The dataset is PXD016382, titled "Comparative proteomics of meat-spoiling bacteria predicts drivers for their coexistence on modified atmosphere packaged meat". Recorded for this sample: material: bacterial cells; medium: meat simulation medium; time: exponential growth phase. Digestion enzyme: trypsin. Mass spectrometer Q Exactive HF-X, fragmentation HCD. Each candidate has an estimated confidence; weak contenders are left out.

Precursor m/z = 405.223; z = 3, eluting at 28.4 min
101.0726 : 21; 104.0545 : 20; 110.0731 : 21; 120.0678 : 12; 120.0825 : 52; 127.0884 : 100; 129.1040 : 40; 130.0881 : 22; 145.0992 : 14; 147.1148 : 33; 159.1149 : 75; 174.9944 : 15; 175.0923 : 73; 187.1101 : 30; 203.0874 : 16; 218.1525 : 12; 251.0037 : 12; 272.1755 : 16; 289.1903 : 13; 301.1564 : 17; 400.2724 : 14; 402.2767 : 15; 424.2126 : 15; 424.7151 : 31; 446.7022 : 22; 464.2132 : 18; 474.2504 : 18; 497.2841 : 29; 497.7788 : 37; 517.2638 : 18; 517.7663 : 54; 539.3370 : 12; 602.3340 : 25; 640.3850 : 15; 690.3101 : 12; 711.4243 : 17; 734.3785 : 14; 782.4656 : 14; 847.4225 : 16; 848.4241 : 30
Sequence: AMQTAATHLAAK - firm, 99%
Formula: C51H88N16O16S; Matched intensity: 42%; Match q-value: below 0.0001; Source protein: 2-oxoisovalerate dehydrogenase subunit alpha (KII88_07220, A0AB35G166); Protein positions: 222-233; Species: Leuconostoc gelidum; Neutral mass: 1212.647 Da; Order taken from the database: A1-M2, Q3-T4
Annotation:
- y(1), 147.11
- y(2), 218.15
- y(3), 289.19
- y(3)^2+, 145.10
- y(4), 402.28
- y(5), 539.34
- y(6), 640.39
- y(7), 711.42
- y(8), 782.47
- b(2), 203.09
- y(1)-H2O, 129.10
- y(1)-NH3, 130.09
- y(10)-H2O^2+, 497.28
- y(10)-NH3^2+, 497.78
- a(2), 175.09
- internal QTA, 301.16
- immonium Q, 101.07
- immonium M, 104.05
- immonium H, 110.07